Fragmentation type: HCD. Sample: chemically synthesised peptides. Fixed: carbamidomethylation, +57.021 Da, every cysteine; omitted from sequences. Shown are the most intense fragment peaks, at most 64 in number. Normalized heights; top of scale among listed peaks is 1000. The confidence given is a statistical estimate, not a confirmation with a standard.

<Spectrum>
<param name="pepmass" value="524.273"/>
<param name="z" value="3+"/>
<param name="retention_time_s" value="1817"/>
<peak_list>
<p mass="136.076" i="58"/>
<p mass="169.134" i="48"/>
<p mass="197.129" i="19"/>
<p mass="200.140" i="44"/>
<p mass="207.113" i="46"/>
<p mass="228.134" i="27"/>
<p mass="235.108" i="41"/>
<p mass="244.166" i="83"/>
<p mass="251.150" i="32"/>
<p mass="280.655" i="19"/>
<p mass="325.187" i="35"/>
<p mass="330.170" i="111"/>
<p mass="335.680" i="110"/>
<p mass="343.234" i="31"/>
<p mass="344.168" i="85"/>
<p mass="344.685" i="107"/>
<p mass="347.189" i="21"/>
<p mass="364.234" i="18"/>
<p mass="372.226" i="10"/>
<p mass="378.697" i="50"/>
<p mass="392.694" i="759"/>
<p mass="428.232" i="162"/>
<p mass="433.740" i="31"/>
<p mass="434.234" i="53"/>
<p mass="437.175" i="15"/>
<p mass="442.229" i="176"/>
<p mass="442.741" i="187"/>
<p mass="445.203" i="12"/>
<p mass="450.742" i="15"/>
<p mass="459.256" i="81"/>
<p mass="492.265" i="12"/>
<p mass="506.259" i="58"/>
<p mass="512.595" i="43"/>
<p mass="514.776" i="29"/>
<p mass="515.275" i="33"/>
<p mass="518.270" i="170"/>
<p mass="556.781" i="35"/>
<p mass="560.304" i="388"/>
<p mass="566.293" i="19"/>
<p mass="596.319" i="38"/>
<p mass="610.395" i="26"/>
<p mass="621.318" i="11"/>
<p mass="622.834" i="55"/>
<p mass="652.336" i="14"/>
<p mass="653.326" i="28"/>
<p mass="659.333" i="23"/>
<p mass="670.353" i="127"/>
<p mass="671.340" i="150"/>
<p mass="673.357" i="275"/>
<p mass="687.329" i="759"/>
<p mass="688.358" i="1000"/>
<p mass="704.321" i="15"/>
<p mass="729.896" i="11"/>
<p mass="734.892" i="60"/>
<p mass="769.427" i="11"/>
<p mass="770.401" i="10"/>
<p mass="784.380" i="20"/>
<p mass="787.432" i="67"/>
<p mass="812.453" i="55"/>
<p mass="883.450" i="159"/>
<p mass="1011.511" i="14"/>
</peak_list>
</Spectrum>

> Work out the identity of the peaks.
| m/z | ion |
|---|---|
| 136.08 | imm Y |
| 169.13 | PV-28 internal |
| 197.13 | PV internal |
| 200.14 | VQ-28 internal |
| 228.13 | VQ internal |
| 244.17 | y2 |
| 251.15 | b2 |
| 280.66 | y5^2+ |
| 325.19 | PVQ internal |
| 335.68 | y6-18^2+ |
| 344.17 | b5^2+ |
| 344.69 | y6^2+ |
| 364.23 | b3 |
| 372.23 | y3 |
| 392.69 | b6^2+ |
| 433.74 | y8-18^2+ |
| 434.23 | y8-17^2+ |
| 442.23 | b7^2+ |
| 442.74 | y8^2+ |
| 445.20 | QTSQ internal |
| 459.26 | y4 |
| 506.26 | b8^2+ |
| 515.28 | y9-18^2+ |
| 518.27 | precursor-18^3+ |
| 556.78 | b9^2+ |
| 560.30 | y5 |
| 659.33 | a5 |
| 670.35 | y6-18 |
| 671.34 | y6-17 |
| 687.33 | b5 |
| 688.36 | y6 |
| 769.43 | y7-18 |
| 770.40 | y7-17 |
| 784.38 | b6 |
| 787.43 | y7 |
| 883.45 | b7 |
| 1011.51 | b8 |

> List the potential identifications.
LHLCYPVQTSQPK (confidence 99%)

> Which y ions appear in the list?
y2, y3, y4, y5, y6, y7 and y8.

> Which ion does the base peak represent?
m/z 688.358 = y6; the last 6 residues (QTSQPK), charge 1+.

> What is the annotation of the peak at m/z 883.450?
You are looking at b7 at m/z 883.450, which corresponds to the first 7 residues (LHLCYPV), charge 1+.